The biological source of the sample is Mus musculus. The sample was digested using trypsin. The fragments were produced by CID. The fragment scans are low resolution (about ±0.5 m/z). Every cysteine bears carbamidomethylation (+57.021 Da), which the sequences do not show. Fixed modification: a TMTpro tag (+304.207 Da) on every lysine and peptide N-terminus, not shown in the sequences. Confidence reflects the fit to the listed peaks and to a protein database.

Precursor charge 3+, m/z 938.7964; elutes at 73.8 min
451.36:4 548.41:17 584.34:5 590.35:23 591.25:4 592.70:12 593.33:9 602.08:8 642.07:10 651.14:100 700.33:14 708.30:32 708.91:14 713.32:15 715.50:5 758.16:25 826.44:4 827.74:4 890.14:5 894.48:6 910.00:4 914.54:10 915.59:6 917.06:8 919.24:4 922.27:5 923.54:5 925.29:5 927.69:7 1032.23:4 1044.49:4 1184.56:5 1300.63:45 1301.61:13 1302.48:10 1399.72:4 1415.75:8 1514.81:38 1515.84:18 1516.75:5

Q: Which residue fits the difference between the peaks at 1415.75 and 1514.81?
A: The gap equals 99.06 and corresponds to valine (V), which has a residue mass of 99.07.

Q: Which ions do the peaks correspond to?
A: {"451.36": "y1 +K", "548.41": "y2 +P", "715.50": "y3 +S(+79.97)", "1300.63": "y9", "1399.72": "y10 +V", "700.33": "y10(2+)", "590.35": "b3 +DVA", "1044.49": "b7", "1415.75": "b10 +EEI", "708.30": "b10(2+)", "1514.81": "b11 +V", "758.16": "b11(2+)", "602.08": "y9-H3PO4(2+)", "651.14": "y9(2+) or y10-H3PO4(2+)", "591.25": "b3 13C", "1301.61": "y9 13C", "1515.84": "b11 13C"}

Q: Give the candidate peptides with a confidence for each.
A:
* DVAPPMEEEIVPGNDTTS(+79.97)PK | probable

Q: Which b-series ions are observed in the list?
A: b3, b7, b10 and b11.

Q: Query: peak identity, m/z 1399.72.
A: m/z 1399.72 is labelled y10, which refers to the last 10 residues (VPGNDTTSPK), charge 1+.

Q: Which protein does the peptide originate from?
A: Microtubule-associated protein 4 (Map4, P27546), residues 328 to 347.